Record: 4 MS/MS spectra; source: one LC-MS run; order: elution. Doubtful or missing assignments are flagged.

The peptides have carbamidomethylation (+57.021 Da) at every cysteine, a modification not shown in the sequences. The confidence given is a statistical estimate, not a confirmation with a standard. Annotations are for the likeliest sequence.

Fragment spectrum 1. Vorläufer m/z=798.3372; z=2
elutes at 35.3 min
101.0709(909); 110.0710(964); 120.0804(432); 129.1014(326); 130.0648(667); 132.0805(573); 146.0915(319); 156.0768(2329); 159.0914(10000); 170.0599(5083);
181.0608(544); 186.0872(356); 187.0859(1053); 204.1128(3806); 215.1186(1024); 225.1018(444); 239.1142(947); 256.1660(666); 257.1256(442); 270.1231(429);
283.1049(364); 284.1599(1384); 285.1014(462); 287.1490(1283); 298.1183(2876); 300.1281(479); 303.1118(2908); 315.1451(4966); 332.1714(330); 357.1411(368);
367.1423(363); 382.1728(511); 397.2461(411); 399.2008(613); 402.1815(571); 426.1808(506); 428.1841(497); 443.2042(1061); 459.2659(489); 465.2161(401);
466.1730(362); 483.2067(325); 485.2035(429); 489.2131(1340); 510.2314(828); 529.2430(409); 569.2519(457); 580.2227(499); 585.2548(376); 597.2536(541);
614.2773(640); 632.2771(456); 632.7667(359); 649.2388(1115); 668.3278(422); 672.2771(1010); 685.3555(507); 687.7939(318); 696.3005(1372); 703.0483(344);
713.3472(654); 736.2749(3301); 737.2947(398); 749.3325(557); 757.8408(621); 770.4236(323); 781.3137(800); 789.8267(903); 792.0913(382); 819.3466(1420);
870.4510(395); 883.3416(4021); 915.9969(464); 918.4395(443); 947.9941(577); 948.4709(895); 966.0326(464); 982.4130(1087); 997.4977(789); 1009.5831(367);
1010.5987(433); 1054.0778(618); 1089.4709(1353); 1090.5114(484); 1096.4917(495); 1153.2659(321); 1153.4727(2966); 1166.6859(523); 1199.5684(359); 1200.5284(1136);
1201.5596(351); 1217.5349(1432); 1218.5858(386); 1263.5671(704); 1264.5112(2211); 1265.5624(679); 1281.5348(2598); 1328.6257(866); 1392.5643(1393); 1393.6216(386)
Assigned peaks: y1 +H (156.0768); y2 +M[Oxidation] (303.1118); y3 +V (402.1815); y4 +S (489.2131); y5 +C (649.2388); y6 +S (736.2749); y7 +F (883.3416); y8 +V (982.4130); y10 +GN (1153.4727); y11 +Q (1281.5348); b2 +WQ (315.1451); b3 +Q (443.2042); y2-CH4SO (239.1142); y2-H2O (285.1014); y6-CH4SO (672.2771); y7-CH4SO (819.3466); y10-CH4SO (1089.4709); y11-CH4SO (1217.5349); y11-NH3 (1264.5112); y12-NH3 (1392.5643); b2-NH3 (298.1183); b3-NH3 (426.1808); a2 (287.1490); prec-NH3^2 (789.8267); internal QG (186.0872); internal QQ (257.1256); internal QGN (300.1281); internal QGNV (399.2008); imm. Q (101.0709); imm. H (110.0710); imm. F (120.0804); imm. W (159.0914)
ID: WQQGNVFSCSVM[Oxidation]H, 0.99

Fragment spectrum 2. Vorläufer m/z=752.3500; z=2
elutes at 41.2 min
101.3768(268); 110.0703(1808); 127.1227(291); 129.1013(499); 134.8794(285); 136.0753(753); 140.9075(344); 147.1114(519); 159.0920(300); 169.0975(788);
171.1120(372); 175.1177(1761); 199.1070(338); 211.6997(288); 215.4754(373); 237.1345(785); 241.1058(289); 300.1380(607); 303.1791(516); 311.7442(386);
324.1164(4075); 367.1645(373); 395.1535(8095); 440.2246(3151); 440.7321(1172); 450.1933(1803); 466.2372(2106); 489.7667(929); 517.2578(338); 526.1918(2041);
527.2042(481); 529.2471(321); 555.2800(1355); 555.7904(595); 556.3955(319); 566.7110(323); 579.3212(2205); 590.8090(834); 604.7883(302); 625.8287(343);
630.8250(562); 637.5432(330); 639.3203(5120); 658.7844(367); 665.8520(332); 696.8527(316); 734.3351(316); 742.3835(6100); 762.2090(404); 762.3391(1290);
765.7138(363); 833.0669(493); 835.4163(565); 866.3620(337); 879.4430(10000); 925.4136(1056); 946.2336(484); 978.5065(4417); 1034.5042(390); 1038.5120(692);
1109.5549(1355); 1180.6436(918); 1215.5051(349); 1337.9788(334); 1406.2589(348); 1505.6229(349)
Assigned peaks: y1 +R (175.1177); y2 +Q (303.1791); y3 +Y (466.2372); y4 +I (579.3212); y5 +Y (742.3835); y6 +H (879.4430); y6^2 (440.2246); y7 +V (978.5065); y7^2 (489.7667); y8 +M (1109.5549); y8^2 (555.2800); y9^2 +A (590.8090); y10^2 +P (639.3203); b3 +[Gln->pyro-Glu]-QDP (324.1164); b4 +A (395.1535); b5 +M (526.1918); internal PA (169.0975); internal VH (237.1345); internal PAM (300.1380); imm. H (110.0703); imm. Y (136.0753)
ID: [Gln->pyro-Glu]-QDPAMVHYIYQR, 0.90

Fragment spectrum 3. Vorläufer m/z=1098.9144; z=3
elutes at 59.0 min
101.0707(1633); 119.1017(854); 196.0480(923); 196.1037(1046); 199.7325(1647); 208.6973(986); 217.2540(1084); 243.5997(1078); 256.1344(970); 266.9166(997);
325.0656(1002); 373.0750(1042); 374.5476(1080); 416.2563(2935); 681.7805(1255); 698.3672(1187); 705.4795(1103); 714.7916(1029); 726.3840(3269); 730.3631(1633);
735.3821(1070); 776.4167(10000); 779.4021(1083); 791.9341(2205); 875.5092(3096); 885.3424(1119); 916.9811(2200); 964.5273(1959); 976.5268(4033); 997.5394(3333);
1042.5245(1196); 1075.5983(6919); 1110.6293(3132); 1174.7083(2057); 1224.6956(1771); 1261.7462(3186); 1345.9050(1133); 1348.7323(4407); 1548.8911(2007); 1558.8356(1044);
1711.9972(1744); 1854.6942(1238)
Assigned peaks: y8 (776.4167); y10 +TV (976.5268); y11 +V (1075.5983); y14 +SSV (1348.7323); b7 (730.3631); b15^2 (735.3821); imm. Q (101.0707)
ID: TSGVHTFPAVLQSSGLYSLSSVVTVPSSSLGTK isolated at M+1, 0.60

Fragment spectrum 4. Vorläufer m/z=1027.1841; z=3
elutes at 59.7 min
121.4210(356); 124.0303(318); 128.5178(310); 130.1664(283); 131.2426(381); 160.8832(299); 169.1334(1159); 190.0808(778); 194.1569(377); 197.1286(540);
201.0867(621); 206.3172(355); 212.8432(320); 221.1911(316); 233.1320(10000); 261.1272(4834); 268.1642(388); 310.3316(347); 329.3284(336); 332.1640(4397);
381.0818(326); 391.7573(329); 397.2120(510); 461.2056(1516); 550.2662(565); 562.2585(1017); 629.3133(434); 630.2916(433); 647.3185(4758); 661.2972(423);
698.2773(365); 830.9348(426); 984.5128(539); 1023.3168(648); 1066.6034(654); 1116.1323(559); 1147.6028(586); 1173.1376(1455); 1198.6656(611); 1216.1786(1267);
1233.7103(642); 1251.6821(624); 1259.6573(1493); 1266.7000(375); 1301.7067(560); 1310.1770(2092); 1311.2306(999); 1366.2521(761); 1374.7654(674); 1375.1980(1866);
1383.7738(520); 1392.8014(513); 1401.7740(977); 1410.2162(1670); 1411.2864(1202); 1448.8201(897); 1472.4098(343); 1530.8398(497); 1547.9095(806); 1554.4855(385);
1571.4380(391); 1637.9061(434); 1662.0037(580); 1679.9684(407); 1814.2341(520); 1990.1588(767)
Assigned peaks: y2 +GN (190.0808); y6 (550.2662); y7 +P (647.3185); y26^2 (1259.6573); y27^2 +T (1310.1770); y29^2 +AE (1410.2162); b2 +M[Oxidation]I (261.1272); b3 +A (332.1640); b4 +E (461.2056); b5 +T (562.2585); y7-NH3 (630.2916); b2-CH4SO (197.1286); b3-CH4SO (268.1642); a2 (233.1320); internal AE (201.0867)
ID: M[Oxidation]IAETSSGGVAANDVIVHITLHSLPFGGVGN, 0.60

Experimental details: Material from Homo sapiens was analysed. Ion dissociation was performed by HCD.